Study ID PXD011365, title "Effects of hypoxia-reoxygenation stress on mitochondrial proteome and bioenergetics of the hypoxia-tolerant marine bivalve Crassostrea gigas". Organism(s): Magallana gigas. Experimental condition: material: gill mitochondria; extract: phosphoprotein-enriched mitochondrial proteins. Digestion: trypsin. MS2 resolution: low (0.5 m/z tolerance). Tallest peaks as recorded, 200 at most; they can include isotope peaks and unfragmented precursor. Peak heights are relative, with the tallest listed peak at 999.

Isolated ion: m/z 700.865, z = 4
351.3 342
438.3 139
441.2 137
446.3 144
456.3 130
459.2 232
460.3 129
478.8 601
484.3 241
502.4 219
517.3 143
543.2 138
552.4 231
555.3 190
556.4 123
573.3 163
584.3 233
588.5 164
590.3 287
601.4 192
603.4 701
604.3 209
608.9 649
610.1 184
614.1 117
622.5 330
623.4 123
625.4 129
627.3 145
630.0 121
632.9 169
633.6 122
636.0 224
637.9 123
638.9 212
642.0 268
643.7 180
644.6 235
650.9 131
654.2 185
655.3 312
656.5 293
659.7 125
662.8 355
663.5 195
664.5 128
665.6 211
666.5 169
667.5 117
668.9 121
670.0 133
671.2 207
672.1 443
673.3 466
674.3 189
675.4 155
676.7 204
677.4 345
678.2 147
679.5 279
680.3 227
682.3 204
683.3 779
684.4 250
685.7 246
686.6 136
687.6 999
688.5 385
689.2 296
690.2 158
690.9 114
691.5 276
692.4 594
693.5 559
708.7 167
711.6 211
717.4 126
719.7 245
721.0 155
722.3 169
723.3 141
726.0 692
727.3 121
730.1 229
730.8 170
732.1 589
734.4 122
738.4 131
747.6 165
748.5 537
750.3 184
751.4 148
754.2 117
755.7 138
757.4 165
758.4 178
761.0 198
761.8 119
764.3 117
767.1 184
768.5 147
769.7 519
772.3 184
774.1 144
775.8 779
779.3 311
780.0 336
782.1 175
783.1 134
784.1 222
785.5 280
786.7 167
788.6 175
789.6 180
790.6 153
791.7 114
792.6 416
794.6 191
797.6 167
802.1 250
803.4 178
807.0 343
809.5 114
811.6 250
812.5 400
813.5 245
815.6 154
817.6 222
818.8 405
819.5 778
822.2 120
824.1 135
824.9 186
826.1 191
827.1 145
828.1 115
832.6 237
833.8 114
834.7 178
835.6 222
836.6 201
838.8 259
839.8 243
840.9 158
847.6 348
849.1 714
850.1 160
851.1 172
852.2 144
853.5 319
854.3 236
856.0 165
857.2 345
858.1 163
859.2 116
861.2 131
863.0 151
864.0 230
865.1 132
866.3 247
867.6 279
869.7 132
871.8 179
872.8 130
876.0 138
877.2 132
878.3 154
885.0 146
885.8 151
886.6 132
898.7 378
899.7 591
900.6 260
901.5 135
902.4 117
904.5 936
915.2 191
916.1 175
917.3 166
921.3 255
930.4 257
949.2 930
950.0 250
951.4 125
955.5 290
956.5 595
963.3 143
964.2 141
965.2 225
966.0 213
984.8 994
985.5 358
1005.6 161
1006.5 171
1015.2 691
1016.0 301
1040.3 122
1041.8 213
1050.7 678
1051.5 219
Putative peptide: ELSFMDPGQVLQLVIDKDAPSAVEAK
Certainty: very strong, 99%
Runners-up: none in contention
Modified residues: none
Elemental formula: C124H202N30O41S
Calculated monoisotopic mass: 2799.4364 Da
Intensity explained: 8%
Cleavages seen: 9 of 25
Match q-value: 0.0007
Precursor neutral mass: 2799.431 Da
Fragment ions: y4 = 446.3; y5 = 517.3; y8 = 772.3; y13++ = 672.1; y15++ = 792.6; y16++ = 849.1; y17++ = 898.7; b14++ = 779.3; b18++ = 1015.2; b19++ = 1050.7